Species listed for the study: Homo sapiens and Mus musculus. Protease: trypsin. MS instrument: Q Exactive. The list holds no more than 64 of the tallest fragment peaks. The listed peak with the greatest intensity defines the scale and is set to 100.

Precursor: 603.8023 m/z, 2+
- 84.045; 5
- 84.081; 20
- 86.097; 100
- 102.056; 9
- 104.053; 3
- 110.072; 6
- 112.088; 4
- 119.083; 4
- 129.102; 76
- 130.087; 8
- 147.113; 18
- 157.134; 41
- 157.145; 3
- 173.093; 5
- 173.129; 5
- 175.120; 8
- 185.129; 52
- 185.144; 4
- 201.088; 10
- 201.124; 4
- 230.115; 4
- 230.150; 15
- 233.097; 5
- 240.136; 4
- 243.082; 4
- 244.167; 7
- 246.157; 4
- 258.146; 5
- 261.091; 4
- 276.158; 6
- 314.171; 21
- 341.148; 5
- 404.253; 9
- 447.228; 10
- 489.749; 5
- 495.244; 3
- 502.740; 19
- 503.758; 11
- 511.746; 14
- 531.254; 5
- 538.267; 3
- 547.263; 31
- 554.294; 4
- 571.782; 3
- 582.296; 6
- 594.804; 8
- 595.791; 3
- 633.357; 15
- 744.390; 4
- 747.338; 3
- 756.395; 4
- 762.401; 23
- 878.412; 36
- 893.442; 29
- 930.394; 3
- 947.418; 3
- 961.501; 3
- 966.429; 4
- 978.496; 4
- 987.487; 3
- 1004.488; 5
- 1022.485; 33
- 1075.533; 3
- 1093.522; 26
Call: IAEMETQKEK
Assignment confidence: 0.90
Formula: C50H87N13O19S
Calculated mass: 1205.5962 Da
Backbone bonds with an ion: 8 of 9
Protein match: Structural maintenance of chromosomes protein 4 (SMC4, Q9NTJ3)
Position in protein: 334-343
Observed mass: 1205.590 Da
Residues the ladder does not order: T6-Q7
Peak identities:
147.11  y1
276.16  y2
404.25  y3
633.36  y5
762.40  y6
893.44  y7
447.23  y7 2+
1022.49  y8
511.75  y8 2+
1093.52  y9
547.26  y9 2+
185.13  b2
314.17  b3
129.10  y1-H2O
130.09  y1-NH3
258.15  y2-H2O
744.39  y6-H2O
502.74  y8-H2O 2+
157.13  a2
594.80  parent-H2O 2+
173.09  int AE-CO
201.09  int AE
230.12  int TQ
233.10  int EM-CO
243.08  int EM-H2O
261.09  int EM
84.05  imm E-H2O
84.08  imm K-NH3
86.10  imm L/I
102.06  imm E
104.05  imm M